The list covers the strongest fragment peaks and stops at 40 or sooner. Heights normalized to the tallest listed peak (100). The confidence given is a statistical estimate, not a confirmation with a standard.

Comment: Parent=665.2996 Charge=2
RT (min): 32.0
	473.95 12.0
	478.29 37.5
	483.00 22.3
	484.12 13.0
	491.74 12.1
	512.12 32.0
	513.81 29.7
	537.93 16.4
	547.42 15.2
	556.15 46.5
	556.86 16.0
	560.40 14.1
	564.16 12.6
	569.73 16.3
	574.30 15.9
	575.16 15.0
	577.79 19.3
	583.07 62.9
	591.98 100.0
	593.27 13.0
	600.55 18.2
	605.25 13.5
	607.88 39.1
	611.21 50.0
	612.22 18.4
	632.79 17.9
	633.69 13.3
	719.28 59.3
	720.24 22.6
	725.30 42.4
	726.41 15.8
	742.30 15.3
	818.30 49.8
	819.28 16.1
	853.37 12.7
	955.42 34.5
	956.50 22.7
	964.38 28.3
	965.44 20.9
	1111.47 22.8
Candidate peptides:
* DSTAHVNKEEAE | secure
Calculated monoisotopic mass: 1328.5844 Da; Explained intensity: 64%; Cleavages seen: 10 of 11; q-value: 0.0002; Order taken from the database: S2-T3
Assigned peaks: y5 (605.25), y6 (719.28), y7 (818.30), y8 (955.42), y8^2+ (478.29), y9^2+ (513.81), y11^2+ (607.88), b5 (512.12), b6 (611.21), b7 (725.30), b8 (853.37), b9^2+ (491.74), b10 (1111.47), b11^2+ (591.98), b6-18 (593.27), b9-18 (964.38), b6 M+1 (612.22), y6 M+1 (720.24), b7 M+1 (726.41), y7 M+1 (819.28), y8 M+1 (956.50)

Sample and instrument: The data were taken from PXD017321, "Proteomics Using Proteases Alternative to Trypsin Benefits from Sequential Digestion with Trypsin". Origin (species): Schizosaccharomyces pombe OY26. Experimental condition: strain: oy26; material: whole cell lysate; extract: in-gel digest with GluC. Proteins were digested with Glu-C. MS instrument: LTQ Orbitrap Elite | fragmentation: CID. Fragment m/z values are accurate only to about 0.5.